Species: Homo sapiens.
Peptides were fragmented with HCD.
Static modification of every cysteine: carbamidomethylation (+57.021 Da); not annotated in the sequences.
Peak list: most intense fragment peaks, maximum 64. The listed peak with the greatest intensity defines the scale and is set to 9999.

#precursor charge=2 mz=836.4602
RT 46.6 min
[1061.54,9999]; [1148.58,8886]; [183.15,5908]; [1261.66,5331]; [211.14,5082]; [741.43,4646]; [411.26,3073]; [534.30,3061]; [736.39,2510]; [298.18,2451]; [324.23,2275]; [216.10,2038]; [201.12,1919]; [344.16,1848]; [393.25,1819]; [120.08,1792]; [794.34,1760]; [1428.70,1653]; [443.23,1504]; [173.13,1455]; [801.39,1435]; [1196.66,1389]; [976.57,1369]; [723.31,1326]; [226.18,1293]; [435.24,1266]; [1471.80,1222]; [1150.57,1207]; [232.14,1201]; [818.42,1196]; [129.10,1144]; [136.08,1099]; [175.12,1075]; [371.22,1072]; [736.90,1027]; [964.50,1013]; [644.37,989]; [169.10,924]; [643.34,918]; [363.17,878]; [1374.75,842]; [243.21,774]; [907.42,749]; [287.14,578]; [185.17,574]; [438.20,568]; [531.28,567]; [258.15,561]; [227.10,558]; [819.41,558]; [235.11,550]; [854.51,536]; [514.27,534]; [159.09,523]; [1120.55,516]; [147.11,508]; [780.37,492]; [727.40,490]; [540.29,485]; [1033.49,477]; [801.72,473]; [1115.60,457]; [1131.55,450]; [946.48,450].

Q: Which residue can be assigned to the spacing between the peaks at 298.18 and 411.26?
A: Subtraction gives 113.08, which matches the residue mass of leucine or isoleucine (L/I) (113.08).

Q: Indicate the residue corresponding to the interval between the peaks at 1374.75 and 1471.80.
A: The observed gap, 97.05, agrees with the residue mass of proline (P), 97.05.

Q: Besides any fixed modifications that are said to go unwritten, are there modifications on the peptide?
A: No modification to report.

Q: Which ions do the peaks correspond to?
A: 175.12 -> y1 | 435.24 -> y3 | 534.30 -> y4 | 780.37 -> y6 | 964.50 -> y8 | 1061.54 -> y9 | 531.28 -> y9++ | 1148.58 -> y10 | 1261.66 -> y11 | 1374.75 -> y12 | 1471.80 -> y13 | 201.12 -> b2 | 298.18 -> b3 | 411.26 -> b4 | 946.48 -> y8-H2O | 1131.55 -> y10-NH3 | 727.40 -> y13-H2O++ | 393.25 -> b4-H2O | 173.13 -> a2 | 169.10 -> internal PA | 183.15 -> internal LP-CO | 211.14 -> internal LP | 324.23 -> internal LPI | 136.08 -> immonium Y

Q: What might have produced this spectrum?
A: SLPILSPALMDVPYR (secure)

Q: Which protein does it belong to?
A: Glycogen debranching enzyme (AGL, P35573), residues 1055 to 1069.

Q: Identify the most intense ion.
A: m/z 1061.54 represents y9, namely the last 9 residues (PALMDVPYR), charge 1+.

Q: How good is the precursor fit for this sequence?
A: The calculated m/z equals 836.4606; accordingly, the error equals -0.4 ppm.